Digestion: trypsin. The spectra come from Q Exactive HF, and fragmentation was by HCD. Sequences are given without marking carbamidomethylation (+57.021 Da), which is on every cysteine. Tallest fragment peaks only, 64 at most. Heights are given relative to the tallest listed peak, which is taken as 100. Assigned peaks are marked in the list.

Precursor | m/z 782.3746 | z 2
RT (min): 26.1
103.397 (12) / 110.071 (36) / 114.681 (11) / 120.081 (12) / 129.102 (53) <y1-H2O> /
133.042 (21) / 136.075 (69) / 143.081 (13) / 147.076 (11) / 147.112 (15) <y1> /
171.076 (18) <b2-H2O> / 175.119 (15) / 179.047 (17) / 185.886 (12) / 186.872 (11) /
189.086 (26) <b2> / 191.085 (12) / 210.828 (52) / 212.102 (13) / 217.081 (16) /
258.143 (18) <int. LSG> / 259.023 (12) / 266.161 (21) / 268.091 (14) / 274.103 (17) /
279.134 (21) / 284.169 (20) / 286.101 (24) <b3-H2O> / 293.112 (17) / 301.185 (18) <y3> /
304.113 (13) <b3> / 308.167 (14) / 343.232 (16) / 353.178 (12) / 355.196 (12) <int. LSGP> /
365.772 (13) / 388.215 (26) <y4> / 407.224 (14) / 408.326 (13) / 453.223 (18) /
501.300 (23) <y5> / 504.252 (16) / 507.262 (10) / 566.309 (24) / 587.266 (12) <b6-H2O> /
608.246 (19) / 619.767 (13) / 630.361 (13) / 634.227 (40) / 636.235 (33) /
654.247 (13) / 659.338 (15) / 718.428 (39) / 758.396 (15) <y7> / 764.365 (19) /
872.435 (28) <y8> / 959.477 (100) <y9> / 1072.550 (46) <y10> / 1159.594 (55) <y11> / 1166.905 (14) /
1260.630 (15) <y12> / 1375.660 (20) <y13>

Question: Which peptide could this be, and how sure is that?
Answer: STDTSLSNEQLSGPK
Confidence: secure

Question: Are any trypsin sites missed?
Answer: No, none.

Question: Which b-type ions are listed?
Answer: b2 and b3.

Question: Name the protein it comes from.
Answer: SR-related and CTD-associated factor 4-like (LOC116305297, A0A6P8IVC0, Actinia tenebrosa), residues 1059 to 1073.